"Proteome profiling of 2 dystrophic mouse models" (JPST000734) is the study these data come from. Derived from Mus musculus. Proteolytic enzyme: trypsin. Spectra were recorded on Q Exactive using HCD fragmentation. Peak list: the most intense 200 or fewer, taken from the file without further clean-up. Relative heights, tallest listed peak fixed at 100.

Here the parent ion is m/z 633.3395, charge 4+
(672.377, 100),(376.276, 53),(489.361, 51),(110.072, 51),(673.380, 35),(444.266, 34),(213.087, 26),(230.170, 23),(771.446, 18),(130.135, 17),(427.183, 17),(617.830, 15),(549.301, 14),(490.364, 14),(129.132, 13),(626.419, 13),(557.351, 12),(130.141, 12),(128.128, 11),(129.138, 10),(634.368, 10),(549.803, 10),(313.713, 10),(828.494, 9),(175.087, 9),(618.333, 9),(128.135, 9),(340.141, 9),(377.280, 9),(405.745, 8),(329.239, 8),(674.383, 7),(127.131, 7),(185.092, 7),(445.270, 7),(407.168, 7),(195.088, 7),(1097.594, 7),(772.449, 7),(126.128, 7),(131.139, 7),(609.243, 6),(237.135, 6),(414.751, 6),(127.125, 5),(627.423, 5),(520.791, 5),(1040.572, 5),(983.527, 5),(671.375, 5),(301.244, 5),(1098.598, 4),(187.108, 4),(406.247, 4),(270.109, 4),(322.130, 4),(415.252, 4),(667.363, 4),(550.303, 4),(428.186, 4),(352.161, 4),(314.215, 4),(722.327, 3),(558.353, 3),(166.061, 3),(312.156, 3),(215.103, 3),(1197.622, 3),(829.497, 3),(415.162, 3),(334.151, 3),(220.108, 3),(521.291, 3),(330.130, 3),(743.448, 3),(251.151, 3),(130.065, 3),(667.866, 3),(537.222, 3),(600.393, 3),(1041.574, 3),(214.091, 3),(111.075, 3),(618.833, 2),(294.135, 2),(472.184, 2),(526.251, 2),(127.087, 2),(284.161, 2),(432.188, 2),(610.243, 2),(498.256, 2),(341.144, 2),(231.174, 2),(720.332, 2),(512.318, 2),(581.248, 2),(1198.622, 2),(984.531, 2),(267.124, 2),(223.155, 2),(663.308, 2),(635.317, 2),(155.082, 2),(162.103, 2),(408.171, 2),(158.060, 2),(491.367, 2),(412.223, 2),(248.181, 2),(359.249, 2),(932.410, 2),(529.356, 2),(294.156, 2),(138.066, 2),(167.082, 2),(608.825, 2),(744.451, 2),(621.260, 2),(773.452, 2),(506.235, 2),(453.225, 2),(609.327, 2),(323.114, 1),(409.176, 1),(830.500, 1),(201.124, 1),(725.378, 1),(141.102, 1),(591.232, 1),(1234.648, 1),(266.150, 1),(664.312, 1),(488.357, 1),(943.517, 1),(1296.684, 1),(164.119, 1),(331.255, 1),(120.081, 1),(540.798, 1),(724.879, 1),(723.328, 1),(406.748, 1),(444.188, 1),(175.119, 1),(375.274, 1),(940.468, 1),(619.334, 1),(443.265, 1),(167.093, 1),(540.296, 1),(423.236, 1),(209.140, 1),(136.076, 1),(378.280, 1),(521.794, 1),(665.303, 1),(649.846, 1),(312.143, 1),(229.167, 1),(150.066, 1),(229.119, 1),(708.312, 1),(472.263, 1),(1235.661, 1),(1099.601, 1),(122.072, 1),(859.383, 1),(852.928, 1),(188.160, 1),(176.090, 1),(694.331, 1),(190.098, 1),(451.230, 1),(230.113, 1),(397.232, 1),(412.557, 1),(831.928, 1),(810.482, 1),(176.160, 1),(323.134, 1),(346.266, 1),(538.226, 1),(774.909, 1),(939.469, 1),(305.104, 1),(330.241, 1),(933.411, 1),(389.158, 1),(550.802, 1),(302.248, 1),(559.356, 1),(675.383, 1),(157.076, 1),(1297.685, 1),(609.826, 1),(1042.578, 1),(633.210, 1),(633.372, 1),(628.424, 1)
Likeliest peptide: [TMT6plex]-VDIDVPDVDVHGPDW[Oxidation]HLK[TMT6plex] (very likely, 90%)
PTMs: a TMT 6/10/11-plex tag on the N-terminus, oxidation on W15 and a TMT 6/10/11-plex tag on K18
Molecular formula: C109[13C]8H178N26[15N]2O34
Calculated mass: 2529.3269 Da
Precursor error: +0.8 ppm
Matched intensity: 85%
Bond coverage: 17 of 17
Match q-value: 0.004
From protein: AHNAK nucleoprotein (Ahnak, E9Q616)
Protein's organism: Mus musculus
Measured neutral mass: 2529.329 Da
Order not fixed by the main ion series: none
Fragment ions:
  110.072 H immonium
  111.075 H immonium iso1
  126.128 reporter ion
  127.087 GP-CO internal
  127.125 reporter ion
  127.131 reporter ion
  128.128 reporter ion
  128.135 reporter ion
  129.132 reporter ion
  129.138 reporter ion
  130.135 reporter ion
  130.141 reporter ion
  131.139 reporter ion
  155.082 GP internal
  167.093 HG-CO internal
  185.092 PD-CO internal
  187.108 DV-CO internal
  195.088 HG internal
  201.124 DI-CO internal
  209.140 VH-CO internal
  213.087 PD internal
  214.091 PD internal iso1
  215.103 DV internal
  223.155 HL-CO internal
  229.119 DI internal
  230.170 intact tag
  231.174 intact tag iso1
  237.135 VH internal
  251.151 HL internal
  270.109 GPD internal
  294.156 VHG internal
  301.244 a1
  302.248 a1 iso1
  312.156 DVP internal
  313.713 y3^2
  314.215 y3^2 iso1
  329.239 b1
  330.130 DVD internal
  330.241 b1 iso1
  340.141 W[Oxidation]H internal
  341.144 W[Oxidation]H internal iso1
  352.161 DVH internal
  359.249 y1-NH3
  376.276 y1
  377.280 y1 iso1
  378.280 y1 iso2
  407.168 HGPD internal
  408.171 HGPD internal iso1
  412.223 y8^3
  412.557 y8^3 iso1
  414.751 y4^2
  415.162 PDW[Oxidation] internal
  415.252 y4^2 iso1
  427.183 DVPD internal
  428.186 DVPD internal iso1
  444.266 b2
  445.270 b2 iso1
  451.230 VDVH internal
  453.225 W[Oxidation]HL internal
  472.184 GPDW[Oxidation] internal
  472.263 y5^2
  489.361 y2
  490.364 y2 iso1
  491.367 y2 iso2
  520.791 y6^2
  521.291 y6^2 iso1
  521.794 y6^2 iso2
  526.251 PDVDV internal
  529.356 a3
  540.296 y7-H2O^2
  540.798 y7-H2O^2 iso1
  549.301 y7^2
  549.803 y7^2 iso1
  550.303 y7^2 iso2
  550.802 y7^2 iso3
  557.351 b3
  558.353 b3 iso1
  559.356 b3 iso2
  608.825 y8-H2O^2
  609.327 y8-H2O^2 iso1
  609.826 y8-H2O^2 iso2
  617.830 y8^2
  618.333 y8^2 iso1
  618.833 y8^2 iso2
  619.334 y8^2 iso3
  626.419 y3
  627.423 y3 iso1
  628.424 y3 iso2
  663.308 PDVDVH internal
  664.312 PDVDVH internal iso1
  665.303 PDW[Oxidation]HL internal
  667.363 y9^2
  667.866 y9^2 iso1
  672.377 b4
  673.380 b4 iso1
  674.383 b4 iso2
  675.383 b4 iso3
  724.879 y10^2
  725.378 y10^2 iso1
  743.448 a5
  744.451 a5 iso1
  771.446 b5
  772.449 b5 iso1
  773.452 b5 iso2
  810.482 y4-H2O
  828.494 y4
  829.497 y4 iso1
  830.500 y4 iso2
  831.928 y12^2
  943.517 y5
  983.527 b7
  984.531 b7 iso1
  1040.572 y6
  1041.574 y6 iso1
  1042.578 y6 iso2
  1097.594 y7
  1098.598 y7 iso1
  1099.601 y7 iso2
  1197.622 b9
  1198.622 b9 iso1
  1234.648 y8
  1235.661 y8 iso1
  1296.684 b10
  1297.685 b10 iso1